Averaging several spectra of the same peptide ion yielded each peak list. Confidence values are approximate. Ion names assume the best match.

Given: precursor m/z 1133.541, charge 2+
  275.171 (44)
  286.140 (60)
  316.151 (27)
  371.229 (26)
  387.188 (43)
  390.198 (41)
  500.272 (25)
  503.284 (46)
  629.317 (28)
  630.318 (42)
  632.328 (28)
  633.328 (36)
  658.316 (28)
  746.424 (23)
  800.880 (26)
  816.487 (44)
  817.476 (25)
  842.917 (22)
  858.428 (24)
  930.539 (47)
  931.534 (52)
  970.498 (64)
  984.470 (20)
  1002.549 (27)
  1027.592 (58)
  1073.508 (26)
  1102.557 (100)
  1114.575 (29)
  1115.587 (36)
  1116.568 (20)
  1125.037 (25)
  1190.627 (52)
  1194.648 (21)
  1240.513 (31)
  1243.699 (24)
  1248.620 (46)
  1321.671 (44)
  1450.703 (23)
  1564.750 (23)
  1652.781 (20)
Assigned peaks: y7 (816.487) | y9 +AD (1002.549) | y11 +ST (1190.627) | y12 +M (1321.671) | y13 +E (1450.703) | y14 +N (1564.750) | b3 +IGD (286.140) | precursor-NH3^2 (1125.037) | internal-DIS (316.151) | y7 isotope (817.476)
Best hit: IGDISTS(+27.99)NEMSTADAKEDLIK [40%]; alternatively IGDIS(+27.99)TSNEMSTADAKEDLIK [35%]; alternatively IGDIST(+27.99)SNEMSTADAKEDLIK [15%]
Protein's organism: Escherichia coli

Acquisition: Source species: Escherichia coli. Fragmentation | HCD.